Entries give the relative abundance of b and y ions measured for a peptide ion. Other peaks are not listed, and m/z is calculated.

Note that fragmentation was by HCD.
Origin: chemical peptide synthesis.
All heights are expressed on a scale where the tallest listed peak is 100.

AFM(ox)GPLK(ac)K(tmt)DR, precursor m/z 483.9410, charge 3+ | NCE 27
175.119|4.0 y1+
219.113|10.0 b2+
324.206|1.0 y3++
366.148|5.0 b3+
409.258|2.0 y4++
465.800|1.0 y5++
514.327|19.0 y6++
542.837|100.0 y7++
616.355|85.0 y8++
689.889|2.0 y9++

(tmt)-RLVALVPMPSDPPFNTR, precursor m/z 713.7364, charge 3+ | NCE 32
175.119|2.0 y1+
335.234|3.0 b4++
366.195|12.0 y6++
391.776|19.0 b5++
423.709|1.0 y7++
441.310|44.0 b6++
489.837|32.0 b7++
515.751|27.0 y9++
537.278|1.0 y4+
555.357|28.0 b8++
581.271|2.0 y10++
603.883|1.0 b9++
629.798|4.0 y11++
634.331|7.0 y5+
647.399|2.0 b10++
669.461|2.0 b4+
679.332|2.0 y12++
704.913|34.0 b11++
731.383|100.0 y6+
782.545|13.0 b5+
846.410|2.0 y7+
881.613|29.0 b6+
933.442|4.0 y8+
1030.495|19.0 y9+
1109.707|9.0 b8+
1161.536|3.0 y10+
1258.589|7.0 y11+
1408.818|1.0 b11+

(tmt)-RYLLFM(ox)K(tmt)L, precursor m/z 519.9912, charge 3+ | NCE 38
132.102|16.4 y1+
193.639|19.2 b1++
245.184|6.8 y2++
275.171|15.1 b2++
331.713|32.9 b3++
386.271|11.0 b1+
388.255|43.8 b4++
461.789|45.2 b5++
489.360|100.0 y2+
535.307|9.6 b6++
549.335|5.5 b2+
636.395|27.4 y3+
662.419|15.1 b3+
775.503|23.3 b4+
783.464|16.4 y4+
922.571|13.7 b5+

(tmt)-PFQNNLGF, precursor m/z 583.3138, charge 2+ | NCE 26
166.086|31.0 y1+
223.108|44.0 y2+
336.192|8.0 y3+
474.291|24.0 b2+
602.350|32.0 b3+
716.393|23.0 b4+
830.436|100.0 b5+
943.520|37.0 b6+
1000.541|16.0 b7+

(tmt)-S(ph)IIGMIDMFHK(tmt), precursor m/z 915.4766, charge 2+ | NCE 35
376.276|100.0 y1+
397.169|28.0 b1+
510.253|11.0 b2+
513.335|42.0 y2+
623.337|16.0 b3+
660.403|12.0 y3+
680.358|4.0 b4+
791.444|40.0 y4+
811.399|5.0 b5+
906.471|22.0 y5+
924.483|4.0 b6+
1019.555|7.0 y6+
1039.510|4.0 b7+
1207.616|20.0 y8+
1320.701|15.0 y9+
1433.785|5.0 y10+

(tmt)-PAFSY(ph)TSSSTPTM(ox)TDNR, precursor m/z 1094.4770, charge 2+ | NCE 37
175.119|15.0 y1+
289.162|100.0 y2+
327.223|2.0 b1+
398.260|39.0 b2+
404.189|12.0 y3+
505.237|7.0 y4+
545.328|23.0 b3+
563.246|4.0 y10++
632.361|11.0 b4+
850.372|3.0 y7+
875.390|4.0 b5+
976.438|6.0 b6+
1038.452|2.0 y9+
1063.470|27.0 b7+
1150.502|2.0 b8+
1237.534|2.0 b9+
1338.582|2.0 b10+

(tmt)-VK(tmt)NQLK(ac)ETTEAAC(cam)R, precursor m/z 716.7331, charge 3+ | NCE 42
175.119|65.0 y1+
329.239|37.0 b1+
335.150|12.0 y2+
343.752|13.0 b2++
400.773|38.0 b3++
406.187|14.0 y3+
464.803|100.0 b4++
477.224|55.0 y4+
521.345|38.0 b5++
606.266|14.0 y5+
606.397|40.0 b6++
670.919|29.0 b7++
686.497|6.0 b2+
707.314|16.0 y6+
721.443|11.0 b8++
771.966|4.0 b9++
800.539|10.0 b3+
808.362|33.0 y7+
836.488|5.0 b10++
910.480|5.0 y13++
928.598|12.0 b4+
937.404|27.0 y8+
1041.682|8.0 b5+
1107.510|22.0 y9+
1220.594|9.0 y10+
1462.695|6.0 y12+

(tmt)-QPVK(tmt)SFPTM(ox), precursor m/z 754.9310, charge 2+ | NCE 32
166.053|7.0 y1+
267.101|5.0 y2+
358.229|85.0 b1+
364.154|20.0 y3+
455.282|3.0 b2+
456.308|17.0 b4++
499.824|28.0 b5++
554.350|10.0 b3+
573.358|100.0 b6++
576.320|7.0 y8++
621.884|7.0 b7++
672.408|41.0 b8++
911.608|8.0 b4+
955.512|5.0 y6+
998.640|15.0 b5+
1145.708|25.0 b6+
1151.633|36.0 y8+

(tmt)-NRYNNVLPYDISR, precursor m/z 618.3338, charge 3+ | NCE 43
175.119|81.0 y1+
250.661|9.0 b2++
262.151|16.0 y2+
332.192|3.0 b3++
344.213|8.0 b1+
375.235|80.0 y3+
375.693|4.0 y6++
389.214|10.0 b4++
432.235|58.0 y7++
446.235|87.0 b5++
481.769|100.0 y8++
490.262|17.0 y4+
495.770|45.0 b6++
552.312|33.0 b7++
653.325|20.0 y5+
682.370|3.0 b9++
739.883|11.0 b10++
750.378|61.0 y6+
777.421|4.0 b4+
863.462|20.0 y7+
891.463|20.0 b5+
962.531|20.0 y8+
990.532|7.0 b6+
1103.616|3.0 b7+

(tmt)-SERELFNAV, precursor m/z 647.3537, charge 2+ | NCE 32
118.086|5.0 y1+
189.123|14.0 y2+
303.166|5.0 y3+
317.202|3.0 b1+
366.198|20.0 b4++
422.740|11.0 b5++
446.245|11.0 b2+
450.235|2.0 y4+
496.274|16.0 b6++
553.296|100.0 b7++
588.814|82.0 b8++
602.346|4.0 b3+
731.389|3.0 b4+
844.473|4.0 b5+
848.462|8.0 y7+
977.505|3.0 y8+
991.541|6.0 b6+
1105.584|7.0 b7+
1176.621|2.0 b8+

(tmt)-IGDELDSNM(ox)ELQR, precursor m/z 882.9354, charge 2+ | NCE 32
175.119|42.0 y1+
303.178|7.0 y2+
343.254|67.0 b1+
400.276|10.0 b2+
416.262|30.0 y3+
515.303|100.0 b3+
545.304|10.0 y4+
644.345|28.0 b4+
692.340|2.0 y5+
757.429|18.0 b5+
806.383|2.0 y6+
872.456|89.0 b6+
893.415|26.0 y7+
959.488|9.0 b7+
1008.441|3.0 y8+
1073.531|15.0 b8+
1121.526|4.0 y9+
1220.567|2.0 b9+
1250.568|11.0 y10+
1349.609|6.0 b10+
1365.595|1.0 y11+
1422.617|7.0 y12+
1462.693|3.0 b11+
1590.752|4.0 b12+